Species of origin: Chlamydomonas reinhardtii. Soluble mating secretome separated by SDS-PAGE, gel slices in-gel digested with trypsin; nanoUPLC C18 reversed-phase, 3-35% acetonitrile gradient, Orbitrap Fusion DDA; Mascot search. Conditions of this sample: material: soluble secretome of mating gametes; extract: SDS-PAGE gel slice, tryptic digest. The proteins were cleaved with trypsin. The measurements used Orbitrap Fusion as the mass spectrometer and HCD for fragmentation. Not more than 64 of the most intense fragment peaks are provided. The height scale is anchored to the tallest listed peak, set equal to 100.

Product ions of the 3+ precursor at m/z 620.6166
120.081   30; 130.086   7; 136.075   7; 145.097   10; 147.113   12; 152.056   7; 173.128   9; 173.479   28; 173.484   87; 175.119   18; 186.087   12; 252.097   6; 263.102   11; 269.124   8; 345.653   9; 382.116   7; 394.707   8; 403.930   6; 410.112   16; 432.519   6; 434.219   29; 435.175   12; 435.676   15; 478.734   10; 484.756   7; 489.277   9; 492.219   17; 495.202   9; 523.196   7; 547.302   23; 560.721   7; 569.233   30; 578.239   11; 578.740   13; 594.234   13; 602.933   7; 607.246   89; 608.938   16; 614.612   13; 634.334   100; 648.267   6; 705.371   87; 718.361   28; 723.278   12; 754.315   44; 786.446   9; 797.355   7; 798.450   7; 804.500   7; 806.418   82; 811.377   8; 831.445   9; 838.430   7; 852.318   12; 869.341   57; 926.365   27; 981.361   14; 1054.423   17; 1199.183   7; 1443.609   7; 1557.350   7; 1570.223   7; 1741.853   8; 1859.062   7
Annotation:
  175.119 y1 +R
  434.219 y3 +C[Carbamidomethyl]V
  547.302 y4 +L
  634.334 y5 +S
  705.371 y6 +A
  806.418 y7 +T
  492.219 b4
  607.246 b5 +D
  754.315 b6 +F
  869.341 b7 +D
  435.175 b7^2
  926.365 b8 +G
  1054.423 b9 +Q
  578.239 b10^2 +T
  394.707 y7-18^2
  852.318 b7-17
  569.233 b10-18^2
  648.267 b12-18^2
  614.612 prec-18^3
  186.087 internal GQ
  263.102 internal DF
  120.081 imm F
  136.075 imm Y
  578.740 b10^2 13C
Sequence: RYGDDFDGQTASLC[Carbamidomethyl]VR (99%)
Mods: carbamidomethylation on C14; Elemental formula: C77H118N24O28S; Intensity explained: 62%; Bond coverage: 11 of 15; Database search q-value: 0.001; Cleavage: one end was not made by the enzyme; Order not fixed by the main ion series: R1-D4, C14-V15